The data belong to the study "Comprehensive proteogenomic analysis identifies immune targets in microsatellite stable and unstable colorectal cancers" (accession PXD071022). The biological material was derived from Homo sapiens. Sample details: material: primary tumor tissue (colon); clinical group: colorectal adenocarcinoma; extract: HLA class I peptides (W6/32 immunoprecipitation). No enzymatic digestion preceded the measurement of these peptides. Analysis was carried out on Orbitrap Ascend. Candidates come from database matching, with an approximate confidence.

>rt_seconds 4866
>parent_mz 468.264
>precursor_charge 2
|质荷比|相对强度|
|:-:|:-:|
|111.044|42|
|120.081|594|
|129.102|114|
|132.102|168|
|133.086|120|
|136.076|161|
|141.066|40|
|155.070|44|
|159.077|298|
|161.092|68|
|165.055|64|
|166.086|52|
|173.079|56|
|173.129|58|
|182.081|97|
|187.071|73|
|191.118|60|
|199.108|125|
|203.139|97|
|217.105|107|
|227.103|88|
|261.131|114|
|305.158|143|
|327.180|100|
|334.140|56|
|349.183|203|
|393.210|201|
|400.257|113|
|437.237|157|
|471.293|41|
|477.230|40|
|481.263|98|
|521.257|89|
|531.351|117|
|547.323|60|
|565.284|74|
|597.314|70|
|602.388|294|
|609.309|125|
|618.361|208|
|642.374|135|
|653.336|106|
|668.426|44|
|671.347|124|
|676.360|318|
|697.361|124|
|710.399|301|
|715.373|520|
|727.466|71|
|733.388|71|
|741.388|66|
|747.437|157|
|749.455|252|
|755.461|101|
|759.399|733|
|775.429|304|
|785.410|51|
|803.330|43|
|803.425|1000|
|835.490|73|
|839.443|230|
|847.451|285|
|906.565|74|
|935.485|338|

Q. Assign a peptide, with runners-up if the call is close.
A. DAFAKSLAL (very strong)

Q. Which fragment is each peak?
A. 132.102 is y1 | 203.139 is y2 | 531.351 is y5 | 602.388 is y6 | 749.455 is y7 | 187.071 is b2 | 334.140 is b3 | 733.388 is b7 | 715.373 is b7-H2O | 159.077 is a2 | 400.257 is AKSL internal | 120.081 is immonium F

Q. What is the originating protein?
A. Protein strawberry notch homolog 2 (SBNO2, Q9Y2G9), residues 1052 to 1060.